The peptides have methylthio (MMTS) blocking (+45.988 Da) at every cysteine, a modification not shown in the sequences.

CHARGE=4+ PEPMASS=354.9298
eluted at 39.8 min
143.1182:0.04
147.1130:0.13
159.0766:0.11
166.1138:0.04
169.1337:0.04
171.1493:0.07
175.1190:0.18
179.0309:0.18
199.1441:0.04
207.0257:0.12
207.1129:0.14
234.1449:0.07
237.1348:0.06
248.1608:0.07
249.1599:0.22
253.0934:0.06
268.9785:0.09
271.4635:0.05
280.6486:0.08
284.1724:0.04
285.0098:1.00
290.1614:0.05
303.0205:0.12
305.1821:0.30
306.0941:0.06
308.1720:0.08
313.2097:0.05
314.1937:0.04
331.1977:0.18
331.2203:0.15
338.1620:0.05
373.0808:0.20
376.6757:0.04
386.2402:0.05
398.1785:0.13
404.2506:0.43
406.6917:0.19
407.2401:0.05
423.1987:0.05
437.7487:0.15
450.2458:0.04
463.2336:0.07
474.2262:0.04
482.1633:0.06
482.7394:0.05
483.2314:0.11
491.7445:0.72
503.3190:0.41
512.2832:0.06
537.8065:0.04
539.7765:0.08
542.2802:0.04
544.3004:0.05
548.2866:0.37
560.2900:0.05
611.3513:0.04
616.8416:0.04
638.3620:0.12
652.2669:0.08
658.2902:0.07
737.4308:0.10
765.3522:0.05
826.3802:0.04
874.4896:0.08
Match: SAYLGLHDNDRR, probability 0.99
Modified residues: none
Formula: C59H93N21O20
Precursor error: -0.3 ppm
Bonds covered: 9 of 11
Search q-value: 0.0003
Cleavage: one end was not made by the enzyme
Order not fixed by the main ion series: S1-A2, N9-D10
Peak identities: [(159.0766, "b2"), (166.1138, "y2++"), (175.1190, "y1"), (271.4635, "y6+++"), (280.6486, "y4++"), (308.1720, "internal-GLH"), (313.2097, "y2-H2O"), (314.1937, "y2-NH3"), (331.2203, "y2"), (338.1620, "y5++"), (398.1785, "y6-NH3++"), (406.6917, "y6++"), (423.1987, "internal-GLHD"), (463.2336, "y7++"), (482.1633, "internal-HDND"), (482.7394, "y8-H2O++"), (483.2314, "y8-NH3++"), (491.7445, "y8++"), (539.7765, "y9-NH3++"), (542.2802, "y4-H2O"), (548.2866, "y9++"), (560.2900, "y4"), (658.2902, "y5-NH3")]

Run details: In terms of species, the sample is from Mus musculus. Experimental condition: strain: TSGFP trophoblast stem cell line; material: trophoblast stem cells; genotype: Tbl1x-3xFlag overexpression; treatment: PD0325901; dose: 3 µM; extract: anti-FLAG co-immunoprecipitation of nuclear extract, on-bead digest; method: Orbitrap Fusion Lumos. The protein sample was treated with trypsin for digestion. Dissociation method: HCD.